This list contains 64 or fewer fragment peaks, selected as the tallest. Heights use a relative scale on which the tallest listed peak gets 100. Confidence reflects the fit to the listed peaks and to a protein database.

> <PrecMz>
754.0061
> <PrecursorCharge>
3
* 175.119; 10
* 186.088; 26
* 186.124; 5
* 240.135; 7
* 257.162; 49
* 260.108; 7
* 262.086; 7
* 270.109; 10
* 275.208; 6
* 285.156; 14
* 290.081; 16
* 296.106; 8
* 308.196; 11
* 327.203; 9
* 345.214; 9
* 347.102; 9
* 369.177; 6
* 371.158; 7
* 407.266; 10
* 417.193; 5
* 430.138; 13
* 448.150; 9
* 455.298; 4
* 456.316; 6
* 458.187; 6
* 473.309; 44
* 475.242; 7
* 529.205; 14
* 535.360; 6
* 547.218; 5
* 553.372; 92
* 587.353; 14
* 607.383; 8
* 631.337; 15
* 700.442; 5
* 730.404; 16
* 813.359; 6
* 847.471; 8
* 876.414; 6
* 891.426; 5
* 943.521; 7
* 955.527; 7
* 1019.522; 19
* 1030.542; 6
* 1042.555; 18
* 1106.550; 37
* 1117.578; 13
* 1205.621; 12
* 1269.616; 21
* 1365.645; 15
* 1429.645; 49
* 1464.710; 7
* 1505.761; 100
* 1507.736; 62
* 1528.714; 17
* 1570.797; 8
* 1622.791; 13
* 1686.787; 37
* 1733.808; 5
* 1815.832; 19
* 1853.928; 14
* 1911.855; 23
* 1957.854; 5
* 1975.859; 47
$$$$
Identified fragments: b3 at 186.088, a4 at 257.162, y2 at 275.208, b4 at 285.156, internal-PTK at 327.203, internal-C(cam)EG at 347.102, internal-C(cam)EGT at 448.150, y4-18 at 455.298, y4 at 473.309, y5 at 587.353, y6 at 700.442, b9-18 at 813.359, y7 at 847.471, y9-64 at 955.527, y9 at 1019.522, y10-64 at 1042.555, y10 at 1106.550, y11-64 at 1205.621, y11 at 1269.616, y12-64 at 1365.645, y12 at 1429.645, y13-64 at 1464.710, y13 at 1528.714, y15-64 at 1622.791, y15 at 1686.787, y16 at 1815.832, y17-64 at 1911.855, y17-18 at 1957.854, y17 at 1975.859
Proposed peptides: {"AGGVC(cam)EGTVC(cam)YSGDM(ox)LNPTKK": "99%"}
Mass error: -0.2 ppm; Bonds covered: 14 of 20; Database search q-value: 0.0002

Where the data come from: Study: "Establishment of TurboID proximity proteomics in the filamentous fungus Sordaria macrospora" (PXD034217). Sample from Sordaria macrospora. Sample conditions: material: mycelium; medium: Sordaria Westergaard's medium with 50 nM biotin and 40 mg/L arginine; time: 4 days growth; treatment: biotin boost 10 µM, 30 min; extract: biotin affinity purification (Strep-Tactin). The protease here was trypsin. The mass spectrometer was Q Exactive HF. Charge deconvolution was applied to those fragments whose charge was readable.